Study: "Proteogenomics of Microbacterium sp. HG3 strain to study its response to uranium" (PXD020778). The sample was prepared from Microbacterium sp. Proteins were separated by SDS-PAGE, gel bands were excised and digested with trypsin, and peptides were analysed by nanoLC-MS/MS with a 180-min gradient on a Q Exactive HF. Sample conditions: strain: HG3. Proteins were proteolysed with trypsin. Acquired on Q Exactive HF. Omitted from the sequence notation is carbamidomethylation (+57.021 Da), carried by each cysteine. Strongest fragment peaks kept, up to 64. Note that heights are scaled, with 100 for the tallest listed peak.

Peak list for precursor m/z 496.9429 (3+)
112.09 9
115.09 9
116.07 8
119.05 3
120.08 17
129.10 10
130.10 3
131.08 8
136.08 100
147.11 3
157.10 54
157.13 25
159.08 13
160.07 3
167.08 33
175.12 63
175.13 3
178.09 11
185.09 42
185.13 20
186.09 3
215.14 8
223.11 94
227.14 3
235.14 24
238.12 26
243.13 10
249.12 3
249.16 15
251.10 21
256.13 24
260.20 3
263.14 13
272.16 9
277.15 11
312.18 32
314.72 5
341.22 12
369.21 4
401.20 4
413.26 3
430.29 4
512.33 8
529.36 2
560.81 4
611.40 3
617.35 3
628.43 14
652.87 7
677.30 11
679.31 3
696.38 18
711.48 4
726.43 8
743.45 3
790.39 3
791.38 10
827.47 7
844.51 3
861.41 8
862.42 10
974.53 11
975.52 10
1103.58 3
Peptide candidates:
  PSALEFTDVVVRR (prob. 99%)
Chemical formula: C66H109N19O20
Theoretical neutral mass: 1487.8096 Da
Matched intensity: 54%
Backbone bonds with an ion: 10 of 12
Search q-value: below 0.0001
Precursor neutral mass: 1487.807 Da
Fragment assignments:
112.09 9 imm. R-NH3
115.09 9 unknown
116.07 8 unknown
119.05 3 unknown
120.08 17 imm. F
129.10 10 unknown
130.10 3 unknown
131.08 8 SA-CO internal
136.08 100 unknown
147.11 3 unknown
157.10 54 a2
157.13 25 AL-CO internal
159.08 13 SA internal
160.07 3 unknown
167.08 33 b2-H2O
175.12 63 y1
175.13 3 unknown
178.09 11 unknown
185.09 42 b2
185.13 20 AL internal
186.09 3 unknown
215.14 8 LE-CO internal
223.11 94 unknown
227.14 3 unknown
235.14 24 unknown
238.12 26 b3-H2O
243.13 10 LE internal
249.12 3 FT internal
249.16 15 unknown
251.10 21 unknown
256.13 24 b3
260.20 3 unknown
263.14 13 unknown
272.16 9 SAL internal
277.15 11 unknown
312.18 32 unknown
314.72 5 y5++
341.22 12 a4
369.21 4 b4
401.20 4 SALE internal
413.26 3 y3-NH3
430.29 4 y3
512.33 8 y4-NH3
529.36 2 y4
560.81 4 y9++
611.40 3 y5-NH3
617.35 3 y10++
628.43 14 y5
652.87 7 y11++
677.30 11 unknown
679.31 3 unknown
696.38 18 y12++
711.48 4 unknown
726.43 8 y6-NH3
743.45 3 y6
790.39 3 unknown
791.38 10 unknown
827.47 7 y7-NH3
844.51 3 y7
861.41 8 b8
862.42 10 unknown
974.53 11 y8-NH3
975.52 10 unknown
1103.58 3 y9-NH3